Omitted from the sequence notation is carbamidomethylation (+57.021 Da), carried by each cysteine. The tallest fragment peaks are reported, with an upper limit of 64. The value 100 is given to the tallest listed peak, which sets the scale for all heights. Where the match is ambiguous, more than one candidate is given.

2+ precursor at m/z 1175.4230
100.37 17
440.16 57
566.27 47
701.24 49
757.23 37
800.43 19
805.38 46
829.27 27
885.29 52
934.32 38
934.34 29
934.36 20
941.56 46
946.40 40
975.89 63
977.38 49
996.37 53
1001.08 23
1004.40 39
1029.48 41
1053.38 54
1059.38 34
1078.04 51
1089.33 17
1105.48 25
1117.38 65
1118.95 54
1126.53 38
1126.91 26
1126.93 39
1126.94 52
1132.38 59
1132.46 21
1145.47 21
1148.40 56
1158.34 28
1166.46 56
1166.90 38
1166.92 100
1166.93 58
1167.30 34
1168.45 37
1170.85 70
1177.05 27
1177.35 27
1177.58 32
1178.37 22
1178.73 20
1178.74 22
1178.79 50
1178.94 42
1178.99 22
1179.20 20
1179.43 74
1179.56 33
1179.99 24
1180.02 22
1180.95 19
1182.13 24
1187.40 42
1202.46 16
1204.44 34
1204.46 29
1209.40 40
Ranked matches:
* NMGGPYGGGNY(ph)GPGGSGGS(ph)GGYGGR 35%
* NMGGPYGGGNY(ph)GPGGS(ph)GGSGGYGGR 10%
* NMGGPY(ph)GGGNYGPGGSGGS(ph)GGYGGR 5%
Same sequence; the site is what is uncertain.
Precursor neutral mass: 2348.831 Da
What each peak is for the first candidate: 440.16 b(5)-NH3; 566.27 y(6); 934.34 y(10); 1148.40 b(11); 1166.92 prec-NH3²⁺; 1187.40 b(12)-H2O; 1202.46 y(14)

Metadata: The sample was prepared from Homo sapiens. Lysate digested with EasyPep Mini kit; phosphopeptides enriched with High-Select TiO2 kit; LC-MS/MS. The sample: strain: HEK293T; material: cell lysate; extract: TiO2 phosphopeptide enrichment. Cleavage enzyme: trypsin.